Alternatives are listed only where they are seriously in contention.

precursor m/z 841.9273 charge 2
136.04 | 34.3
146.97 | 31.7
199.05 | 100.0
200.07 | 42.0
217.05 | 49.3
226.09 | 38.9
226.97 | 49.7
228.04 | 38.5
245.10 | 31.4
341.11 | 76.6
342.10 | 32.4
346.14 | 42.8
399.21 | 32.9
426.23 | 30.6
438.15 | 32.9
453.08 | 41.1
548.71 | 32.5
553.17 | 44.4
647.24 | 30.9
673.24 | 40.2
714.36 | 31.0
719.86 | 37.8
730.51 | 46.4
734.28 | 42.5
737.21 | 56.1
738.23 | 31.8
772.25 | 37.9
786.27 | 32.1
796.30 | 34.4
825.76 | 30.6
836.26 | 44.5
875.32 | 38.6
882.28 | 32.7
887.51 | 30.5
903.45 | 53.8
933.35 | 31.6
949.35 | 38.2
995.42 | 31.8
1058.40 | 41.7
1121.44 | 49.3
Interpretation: AVFPFTAIVGQEEM[+15.9949]K
Assignment confidence: 90%
Mods: oxidation on M14
Calculated mass: 1681.8385 Da
Mass error: +0.9 ppm
Explained intensity: 18%
Residues the ladder does not order: A1-F5, T6-A7, G10-M14
Labelled peaks:
136.04 | 34.3 "?"
146.97 | 31.7 "y1+"
199.05 | 100.0 "?"
200.07 | 42.0 "?"
217.05 | 49.3 "?"
226.09 | 38.9 "?"
226.97 | 49.7 "?"
228.04 | 38.5 "?"
245.10 | 31.4 "?"
341.11 | 76.6 "?"
342.10 | 32.4 "?"
346.14 | 42.8 "?"
399.21 | 32.9 "?"
426.23 | 30.6 "?"
438.15 | 32.9 "?"
453.08 | 41.1 "?"
548.71 | 32.5 "?"
553.17 | 44.4 "?"
647.24 | 30.9 "?"
673.24 | 40.2 "?"
714.36 | 31.0 "?"
719.86 | 37.8 "?"
730.51 | 46.4 "?"
734.28 | 42.5 "b7+"
737.21 | 56.1 "y6+"
738.23 | 31.8 "y6+ isotope"
772.25 | 37.9 "?"
786.27 | 32.1 "?"
796.30 | 34.4 "?"
825.76 | 30.6 "?"
836.26 | 44.5 "y7+"
875.32 | 38.6 "?"
882.28 | 32.7 "?"
887.51 | 30.5 "?"
903.45 | 53.8 "?"
933.35 | 31.6 "?"
949.35 | 38.2 "y8+"
995.42 | 31.8 "?"
1058.40 | 41.7 "?"
1121.44 | 49.3 "y10+"

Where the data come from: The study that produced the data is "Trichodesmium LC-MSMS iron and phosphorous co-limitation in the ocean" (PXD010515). Material from Trichodesmium erythraeum IMS101 was analysed. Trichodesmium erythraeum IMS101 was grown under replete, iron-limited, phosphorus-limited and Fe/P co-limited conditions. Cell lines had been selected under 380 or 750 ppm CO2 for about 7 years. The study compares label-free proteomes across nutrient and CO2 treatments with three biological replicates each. Conditions of this sample: strain: IMS101. Proteolytic enzyme: trypsin. Data were collected on Orbitrap Fusion. Fragment masses are of low resolution, good to about 0.5 m/z.